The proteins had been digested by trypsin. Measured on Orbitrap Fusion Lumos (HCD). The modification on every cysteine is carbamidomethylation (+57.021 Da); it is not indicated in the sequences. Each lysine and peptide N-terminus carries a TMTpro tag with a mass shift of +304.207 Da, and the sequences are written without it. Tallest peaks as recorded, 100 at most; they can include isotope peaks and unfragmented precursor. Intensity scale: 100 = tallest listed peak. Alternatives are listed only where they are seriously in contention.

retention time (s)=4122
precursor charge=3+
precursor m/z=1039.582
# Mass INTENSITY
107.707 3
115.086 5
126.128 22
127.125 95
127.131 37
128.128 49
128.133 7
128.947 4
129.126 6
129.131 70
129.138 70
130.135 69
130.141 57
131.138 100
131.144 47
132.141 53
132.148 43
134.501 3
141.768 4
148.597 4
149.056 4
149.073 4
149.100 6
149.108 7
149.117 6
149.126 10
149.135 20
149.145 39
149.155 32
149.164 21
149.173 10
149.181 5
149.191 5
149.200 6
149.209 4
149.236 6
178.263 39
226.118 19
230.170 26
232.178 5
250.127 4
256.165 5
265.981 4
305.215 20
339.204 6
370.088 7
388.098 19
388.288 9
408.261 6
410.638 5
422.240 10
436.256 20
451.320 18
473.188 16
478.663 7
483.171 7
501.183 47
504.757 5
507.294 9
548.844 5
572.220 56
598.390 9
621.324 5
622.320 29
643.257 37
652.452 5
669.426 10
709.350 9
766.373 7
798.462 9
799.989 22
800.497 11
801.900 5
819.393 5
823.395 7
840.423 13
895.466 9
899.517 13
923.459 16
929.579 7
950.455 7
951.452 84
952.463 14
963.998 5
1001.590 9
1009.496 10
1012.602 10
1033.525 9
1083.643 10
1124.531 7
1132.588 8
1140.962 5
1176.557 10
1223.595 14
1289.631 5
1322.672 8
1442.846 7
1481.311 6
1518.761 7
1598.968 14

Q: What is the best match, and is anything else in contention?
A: MADSGGQPQLTQPGKLTEAFK 0.99

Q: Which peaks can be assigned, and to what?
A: reporter ion 126.128, reporter ion 127.125, reporter ion 127.131, reporter ion 128.128, reporter ion 128.133, reporter ion 129.126, reporter ion 129.131, reporter ion 129.138, reporter ion 130.135, reporter ion 130.141, reporter ion 131.138, reporter ion 131.144, reporter ion 132.141, reporter ion 132.148, whole tag 305.215, internal PQL 339.204, a1 408.261, b1 436.256, y1 451.320, b2 507.294, y2 598.390, b3 622.320, y3 669.426, b4 709.350, b5 766.373, y4 798.462, y9++ 799.989, y9++ isotope 800.497, b6 823.395, y5 899.517, a7 923.459, b7 951.452, b7 isotope 952.463, y6 1012.602, y14++ 1083.643, b9 1176.557, b12 1518.761, y9 1598.968

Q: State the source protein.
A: Protein NDRG2 (Ndrg2, Q9QYG0), residues 288 to 308.

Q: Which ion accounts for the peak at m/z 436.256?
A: That's b1 at m/z 436.256, in other words the first residue (M), charge 1+.

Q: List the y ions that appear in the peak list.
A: y1, y2, y3, y4, y5, y6, y9 and y14.